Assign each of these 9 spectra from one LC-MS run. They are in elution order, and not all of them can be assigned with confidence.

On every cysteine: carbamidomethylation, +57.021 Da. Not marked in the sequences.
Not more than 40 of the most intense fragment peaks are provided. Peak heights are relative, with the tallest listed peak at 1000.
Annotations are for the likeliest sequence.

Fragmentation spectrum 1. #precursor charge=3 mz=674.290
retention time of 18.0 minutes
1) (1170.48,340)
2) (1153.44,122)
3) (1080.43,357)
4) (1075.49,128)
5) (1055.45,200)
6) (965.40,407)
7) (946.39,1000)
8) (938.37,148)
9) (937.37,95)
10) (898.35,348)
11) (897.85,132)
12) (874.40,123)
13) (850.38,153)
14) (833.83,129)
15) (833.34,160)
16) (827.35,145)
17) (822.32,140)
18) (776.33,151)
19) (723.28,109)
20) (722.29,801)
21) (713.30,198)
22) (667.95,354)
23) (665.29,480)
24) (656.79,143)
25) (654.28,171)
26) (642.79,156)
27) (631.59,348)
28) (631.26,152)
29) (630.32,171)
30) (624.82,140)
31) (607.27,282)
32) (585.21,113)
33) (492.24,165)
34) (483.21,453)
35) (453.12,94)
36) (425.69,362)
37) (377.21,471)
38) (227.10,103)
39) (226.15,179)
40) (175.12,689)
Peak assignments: y1 175.12; y3 377.21; y4 492.24; y5 607.27; y6 722.29; y7 850.38; y7++ 425.69; y8 965.40; y8++ 483.21; y9 1080.43; y11++ 654.28; y14++ 833.34; y15++ 897.85; y16++ 946.39; y16+++ 631.26; b2 226.15; b6 713.30; b7 827.35; b9 1055.45; b10 1170.48; b14++ 822.32; y16-H2O++ 937.37; b4-NH3++ 227.10; b10-NH3 1153.44; precursor-H2O+++ 667.95; int. PEDNE 585.21; y16+++ isotope 631.59; y15++ isotope 898.35
Matches:
- KPEDNENLDDKDDDTTR isolated at M+1 [90%]
PTMs: none
Chemical formula: C79H126N24O38

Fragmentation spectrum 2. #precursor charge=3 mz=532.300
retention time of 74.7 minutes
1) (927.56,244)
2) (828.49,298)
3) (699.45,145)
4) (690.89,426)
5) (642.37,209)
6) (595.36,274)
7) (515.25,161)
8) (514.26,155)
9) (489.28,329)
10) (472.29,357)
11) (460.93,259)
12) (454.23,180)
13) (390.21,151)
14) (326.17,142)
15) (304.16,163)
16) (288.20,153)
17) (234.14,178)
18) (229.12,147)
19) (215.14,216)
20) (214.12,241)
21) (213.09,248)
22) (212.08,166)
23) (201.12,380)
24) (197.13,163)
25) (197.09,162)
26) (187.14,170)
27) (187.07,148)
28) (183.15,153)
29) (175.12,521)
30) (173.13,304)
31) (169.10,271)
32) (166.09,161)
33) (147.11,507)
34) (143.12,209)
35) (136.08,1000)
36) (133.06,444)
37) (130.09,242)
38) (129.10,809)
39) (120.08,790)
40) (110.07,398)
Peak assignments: y1 175.12; y2 288.20; y4 472.29; y6 699.45; y7 828.49; y8 927.56; y11++ 642.37; y12++ 690.89; y12+++ 460.93; b2 214.12; b2-NH3 197.09; int. PDL 326.17; int. PDLQ 454.23
Matches:
- VNPDLQVEVKPSIR isolated at M+1 [80%]
- VN[+0.9840]PDLQVEVKPSIR [5%]

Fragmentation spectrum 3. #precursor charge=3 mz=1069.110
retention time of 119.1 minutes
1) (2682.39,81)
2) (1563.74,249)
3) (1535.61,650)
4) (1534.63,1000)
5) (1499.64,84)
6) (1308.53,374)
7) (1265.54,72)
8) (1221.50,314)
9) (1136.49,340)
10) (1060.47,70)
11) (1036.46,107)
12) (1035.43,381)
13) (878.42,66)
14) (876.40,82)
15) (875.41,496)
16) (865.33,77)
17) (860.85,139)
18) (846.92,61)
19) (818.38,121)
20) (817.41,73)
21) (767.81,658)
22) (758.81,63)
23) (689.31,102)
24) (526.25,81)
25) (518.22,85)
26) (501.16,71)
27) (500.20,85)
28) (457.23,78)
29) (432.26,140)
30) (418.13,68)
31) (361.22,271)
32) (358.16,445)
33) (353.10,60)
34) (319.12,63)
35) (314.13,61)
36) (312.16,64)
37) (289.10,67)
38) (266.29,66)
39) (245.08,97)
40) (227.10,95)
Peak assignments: y3 361.22; y4 432.26; y7 818.38; y8 875.41; y9 1035.43; y9++ 518.22; y11 1221.50; y12 1308.53; y14 1534.63; y14++ 767.81; y15++ 860.85; b2 245.08; b3 358.16; b4 457.23; y14-H2O++ 758.81; b6-H2O 689.31; int. PE 227.10; int. QC 289.10; int. PES 314.13; int. PESGE 500.20
Matches:
- EDIVYSVTCEQCWPESGECGPCEASVR isolated at M+1 [90%]
PTMs: only the fixed ones
Chemical formula: C131H198N36O50S4

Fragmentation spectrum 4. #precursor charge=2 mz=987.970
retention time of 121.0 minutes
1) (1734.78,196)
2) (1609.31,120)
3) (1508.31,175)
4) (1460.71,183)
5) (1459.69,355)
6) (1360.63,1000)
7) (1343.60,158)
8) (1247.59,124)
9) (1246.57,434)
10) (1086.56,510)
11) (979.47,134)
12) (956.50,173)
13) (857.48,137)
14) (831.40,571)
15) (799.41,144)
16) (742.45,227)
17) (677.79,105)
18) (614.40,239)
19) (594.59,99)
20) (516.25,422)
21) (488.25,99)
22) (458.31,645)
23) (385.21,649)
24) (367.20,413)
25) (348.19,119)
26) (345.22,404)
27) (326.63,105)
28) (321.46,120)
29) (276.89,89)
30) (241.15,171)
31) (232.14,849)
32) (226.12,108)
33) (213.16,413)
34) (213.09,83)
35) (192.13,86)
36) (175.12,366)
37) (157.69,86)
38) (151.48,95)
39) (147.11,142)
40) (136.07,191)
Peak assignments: y1 175.12; y2 232.14; y3 345.22; y4 458.31; y6 614.40; y7 742.45; y8 857.48; y10 1086.56; y11 1246.57; y12 1360.63; y13 1459.69; y16 1734.78; b2 241.15; b4 385.21; b5 516.25; y12-NH3 1343.60; b4-H2O 367.20; a2 213.16
Matches:
- [+42.0106]-VVSGMVNCNDDQGVLLGR [99%]
PTMs: acetylation on the N-terminus
Chemical formula: C80H135N25O29S2

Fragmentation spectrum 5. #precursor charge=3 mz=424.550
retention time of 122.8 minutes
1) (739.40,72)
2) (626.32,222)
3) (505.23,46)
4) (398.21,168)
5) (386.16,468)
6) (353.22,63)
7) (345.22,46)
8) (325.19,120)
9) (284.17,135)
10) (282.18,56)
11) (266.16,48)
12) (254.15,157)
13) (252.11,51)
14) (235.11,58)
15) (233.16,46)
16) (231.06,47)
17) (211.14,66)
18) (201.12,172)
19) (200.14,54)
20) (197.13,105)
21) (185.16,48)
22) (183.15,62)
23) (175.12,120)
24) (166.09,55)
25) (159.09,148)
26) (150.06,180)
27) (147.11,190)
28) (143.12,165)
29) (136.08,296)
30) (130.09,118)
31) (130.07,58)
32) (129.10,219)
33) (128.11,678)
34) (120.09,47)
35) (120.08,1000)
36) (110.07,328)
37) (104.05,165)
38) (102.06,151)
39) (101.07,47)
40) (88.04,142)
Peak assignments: y1 147.11; y2 284.17; y3 398.21; y5 626.32; y6 739.40; b3 386.16; y1-H2O 129.10; y1-NH3 130.09; y2-H2O 266.16; a1 128.11; int. DD 231.06; int. NH 252.11; immonium D 88.04; immonium H 110.07; immonium F 120.08
Matches:
- [+42.0106]-LDDFLDLNHK [90%]
PTMs: acetylation on the N-terminus
Chemical formula: C57H86N14O19

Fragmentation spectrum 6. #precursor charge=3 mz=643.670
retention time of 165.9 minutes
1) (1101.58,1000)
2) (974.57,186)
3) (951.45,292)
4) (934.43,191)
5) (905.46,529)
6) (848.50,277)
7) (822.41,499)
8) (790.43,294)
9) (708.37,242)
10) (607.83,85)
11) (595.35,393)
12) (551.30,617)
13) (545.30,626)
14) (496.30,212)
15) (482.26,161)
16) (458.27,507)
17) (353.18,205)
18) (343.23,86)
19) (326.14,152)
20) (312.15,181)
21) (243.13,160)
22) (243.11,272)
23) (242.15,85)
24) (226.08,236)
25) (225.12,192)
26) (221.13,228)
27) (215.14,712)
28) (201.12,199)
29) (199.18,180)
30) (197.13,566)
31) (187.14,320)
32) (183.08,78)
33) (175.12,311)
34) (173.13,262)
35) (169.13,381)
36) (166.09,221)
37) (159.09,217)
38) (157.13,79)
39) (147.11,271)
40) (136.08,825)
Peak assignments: y1 175.12; y4 496.30; y6 790.43; y7 905.46; y9 1101.58; y9++ 551.30; y10++ 607.83; b2 243.13; b2-H2O 225.12; b3-H2O 353.18; a2 215.14; int. PVD 312.15
Matches:
- EIQNQTLPVDFFAHLR isolated at M+1 [45%]
- EIQN[+0.9840]QTLPVDFFAHLR [25%]
- EIQNQ[+0.9840]TLPVDFFAHLR [20%]

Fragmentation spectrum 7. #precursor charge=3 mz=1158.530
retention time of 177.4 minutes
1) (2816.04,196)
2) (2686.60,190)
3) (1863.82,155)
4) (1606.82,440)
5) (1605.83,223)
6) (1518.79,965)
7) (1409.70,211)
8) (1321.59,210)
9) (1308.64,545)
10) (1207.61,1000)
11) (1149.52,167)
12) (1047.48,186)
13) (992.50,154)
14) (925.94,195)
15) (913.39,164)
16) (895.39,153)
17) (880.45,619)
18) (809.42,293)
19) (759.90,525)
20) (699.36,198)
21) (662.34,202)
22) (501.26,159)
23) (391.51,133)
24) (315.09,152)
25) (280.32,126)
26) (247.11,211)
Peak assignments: y6 662.34; y7 809.42; y8 880.45; y12 1207.61; y13 1308.64; y15 1518.79; y15++ 759.90; y16 1605.83
Matches:
- TGGDEQQALCTDEFSDISPLTGGNVAFSTLEGR isolated at M+1 [50%]
- TGGDEQQ[+0.9840]ALCTDEFSDISPLTGGNVAFSTLEGR [5%]

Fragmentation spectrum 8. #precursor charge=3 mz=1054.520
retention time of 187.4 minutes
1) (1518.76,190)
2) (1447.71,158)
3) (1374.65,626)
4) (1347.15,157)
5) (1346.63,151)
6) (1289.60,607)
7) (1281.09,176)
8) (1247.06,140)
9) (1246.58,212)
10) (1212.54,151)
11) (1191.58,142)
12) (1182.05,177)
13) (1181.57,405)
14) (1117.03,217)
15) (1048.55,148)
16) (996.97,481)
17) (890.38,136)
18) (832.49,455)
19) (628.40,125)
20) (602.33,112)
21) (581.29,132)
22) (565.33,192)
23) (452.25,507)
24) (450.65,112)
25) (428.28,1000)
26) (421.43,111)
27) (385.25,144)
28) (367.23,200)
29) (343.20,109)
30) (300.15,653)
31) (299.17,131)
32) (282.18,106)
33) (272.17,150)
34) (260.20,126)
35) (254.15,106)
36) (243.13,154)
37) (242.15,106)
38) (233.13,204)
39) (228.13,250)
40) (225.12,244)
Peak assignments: y2 260.20; y4 428.28; y6 628.40; y8 832.49; y10 1048.55; y20++ 1117.03; y21++ 1181.57; y23++ 1289.60; y25++ 1374.65; b2 243.13; b3 300.15; y23-NH3++ 1281.09; b2-H2O 225.12; b5-H2O 452.25; b6-H2O 565.33; int. GLG 228.13; int. QI 242.15; int. LPA 282.18
Matches:
- ELGLGLSEEQISEEEAHNFTDGFSLPALK isolated at M+1 [50%]
- ELGLGLSEEQISEEEAHN[+0.9840]FTDGFSLPALK [40%]

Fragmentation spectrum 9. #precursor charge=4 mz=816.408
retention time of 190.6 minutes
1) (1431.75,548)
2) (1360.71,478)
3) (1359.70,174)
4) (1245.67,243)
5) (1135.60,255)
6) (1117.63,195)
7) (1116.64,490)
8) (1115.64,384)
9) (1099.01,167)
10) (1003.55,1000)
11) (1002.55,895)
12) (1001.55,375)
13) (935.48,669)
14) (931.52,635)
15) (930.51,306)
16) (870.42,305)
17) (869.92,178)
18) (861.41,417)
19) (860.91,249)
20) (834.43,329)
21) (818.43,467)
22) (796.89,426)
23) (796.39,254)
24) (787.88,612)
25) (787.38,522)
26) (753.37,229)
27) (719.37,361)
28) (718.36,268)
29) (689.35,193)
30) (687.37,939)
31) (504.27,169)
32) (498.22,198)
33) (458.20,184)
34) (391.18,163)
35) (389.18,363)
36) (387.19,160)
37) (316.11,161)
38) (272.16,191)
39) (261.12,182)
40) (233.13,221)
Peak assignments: y6 687.37; y7 834.43; y8 935.48; y10 1135.60; b13++ 796.39; b14++ 869.92; b13-H2O++ 787.38; b13-NH3++ 787.88; b14-H2O++ 860.91; b18-NH3++ 1099.01; int. PYQ 389.18; b13++ isotope 796.89; b14-H2O++ isotope 861.41; b14++ isotope 870.42
Matches:
- FNVLHWHIVDDQSFPYQSITFPELSNK isolated at M+1 [30%]
- FN[+0.9840]VLHWHIVDDQSFPYQSITFPELSNK [25%]

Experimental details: The sample was obtained from Homo sapiens. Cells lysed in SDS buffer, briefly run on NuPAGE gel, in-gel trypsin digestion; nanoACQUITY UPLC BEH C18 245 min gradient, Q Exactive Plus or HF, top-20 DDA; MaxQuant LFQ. Proteins were proteolysed with trypsin. Fragmented using HCD.